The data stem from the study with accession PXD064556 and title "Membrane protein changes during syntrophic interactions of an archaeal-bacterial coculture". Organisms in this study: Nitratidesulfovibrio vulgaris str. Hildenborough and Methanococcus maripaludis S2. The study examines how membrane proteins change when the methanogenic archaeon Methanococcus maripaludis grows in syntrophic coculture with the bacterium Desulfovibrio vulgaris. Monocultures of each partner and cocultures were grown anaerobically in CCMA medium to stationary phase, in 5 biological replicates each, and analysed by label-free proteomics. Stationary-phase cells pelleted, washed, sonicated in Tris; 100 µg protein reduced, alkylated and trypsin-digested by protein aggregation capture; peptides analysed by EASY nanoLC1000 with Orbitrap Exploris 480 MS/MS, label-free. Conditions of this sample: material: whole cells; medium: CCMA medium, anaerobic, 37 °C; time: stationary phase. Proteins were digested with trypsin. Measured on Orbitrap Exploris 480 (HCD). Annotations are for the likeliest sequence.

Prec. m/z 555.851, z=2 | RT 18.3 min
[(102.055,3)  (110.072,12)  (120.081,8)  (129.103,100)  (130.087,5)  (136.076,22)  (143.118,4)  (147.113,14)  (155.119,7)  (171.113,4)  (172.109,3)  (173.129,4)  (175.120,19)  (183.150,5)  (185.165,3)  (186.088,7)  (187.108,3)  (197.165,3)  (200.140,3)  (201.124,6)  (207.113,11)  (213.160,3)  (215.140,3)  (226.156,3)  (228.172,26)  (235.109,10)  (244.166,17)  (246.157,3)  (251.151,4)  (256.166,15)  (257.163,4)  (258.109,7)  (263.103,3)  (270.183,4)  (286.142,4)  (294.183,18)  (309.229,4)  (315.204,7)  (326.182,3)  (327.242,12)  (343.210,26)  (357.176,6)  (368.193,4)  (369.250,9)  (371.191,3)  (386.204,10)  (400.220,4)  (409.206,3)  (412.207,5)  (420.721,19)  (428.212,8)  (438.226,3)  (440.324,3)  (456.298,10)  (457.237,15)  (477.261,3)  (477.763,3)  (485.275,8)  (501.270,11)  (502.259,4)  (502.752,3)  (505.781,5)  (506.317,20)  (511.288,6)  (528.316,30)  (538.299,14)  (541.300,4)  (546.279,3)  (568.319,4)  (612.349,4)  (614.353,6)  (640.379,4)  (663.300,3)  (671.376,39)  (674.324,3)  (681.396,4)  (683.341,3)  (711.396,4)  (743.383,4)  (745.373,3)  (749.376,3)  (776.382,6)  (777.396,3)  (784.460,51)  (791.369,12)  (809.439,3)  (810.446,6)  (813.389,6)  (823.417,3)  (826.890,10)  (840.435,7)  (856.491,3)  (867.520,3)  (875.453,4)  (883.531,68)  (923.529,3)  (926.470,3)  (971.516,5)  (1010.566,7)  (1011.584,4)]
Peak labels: 147.113 is y1 | 244.166 is y2 | 315.204 is y3 | 501.270 is y5 | 614.353 is y6 | 671.376 is y7 | 784.460 is y8 | 883.531 is y9 | 506.317 is y10 2+ | 228.172 is b2 | 327.242 is b3 | 440.324 is b4 | 129.103 is y1-H2O | 130.087 is y1-NH3 | 226.156 is y2-H2O | 309.229 is b3-H2O | 258.109 is int. GEA | 270.183 is int. VLG | 357.176 is int. GIGE | 102.055 is imm(E)
Best hit: VKVLGIGEAPK
Conf.: 99%
Modifications: none
Explained intensity: 44%
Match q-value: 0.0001
Protein: Ribosomal protein S1, putative (DVU_1469, Q72C15)
Location: 254-264
Species: Nitratidesulfovibrio vulgaris
Precursor neutral mass: 1109.687 Da